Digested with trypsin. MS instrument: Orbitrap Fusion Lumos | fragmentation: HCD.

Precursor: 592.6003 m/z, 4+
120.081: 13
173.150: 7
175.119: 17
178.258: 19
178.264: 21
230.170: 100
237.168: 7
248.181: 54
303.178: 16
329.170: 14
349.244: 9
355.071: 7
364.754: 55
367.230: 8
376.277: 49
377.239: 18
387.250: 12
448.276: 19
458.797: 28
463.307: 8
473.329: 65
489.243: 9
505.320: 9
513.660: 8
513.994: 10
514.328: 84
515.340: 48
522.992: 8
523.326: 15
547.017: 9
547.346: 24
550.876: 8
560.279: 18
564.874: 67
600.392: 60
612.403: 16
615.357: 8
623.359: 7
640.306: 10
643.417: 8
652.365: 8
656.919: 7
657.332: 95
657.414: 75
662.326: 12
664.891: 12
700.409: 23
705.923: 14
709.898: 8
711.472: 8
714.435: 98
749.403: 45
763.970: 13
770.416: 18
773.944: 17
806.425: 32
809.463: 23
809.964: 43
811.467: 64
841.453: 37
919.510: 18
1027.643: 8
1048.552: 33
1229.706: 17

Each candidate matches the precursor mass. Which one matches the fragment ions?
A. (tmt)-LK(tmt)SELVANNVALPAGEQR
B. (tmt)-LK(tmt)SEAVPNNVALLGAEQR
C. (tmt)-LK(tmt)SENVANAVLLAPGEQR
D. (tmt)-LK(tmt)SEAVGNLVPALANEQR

A, (tmt)-LK(tmt)SELVANNVALPAGEQR.

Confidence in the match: confident, 99%
Fragment ions:
* 230.17 = cleaved tag
* 714.44 = b9++
* 657.33 = y6
* 657.41 = b8++
* 564.87 = b6++
* 600.39 = b7++
* 515.34 = b5++
* 841.45 = y8
* 458.80 = b4++
* 770.42 = y7
* 560.28 = y5
* 175.12 = y1
* 303.18 = y2
* 329.17 = y6++
* 705.92 = b9-NH3++
* 763.97 = b10++
* 640.31 = y6-NH3
* 489.24 = y4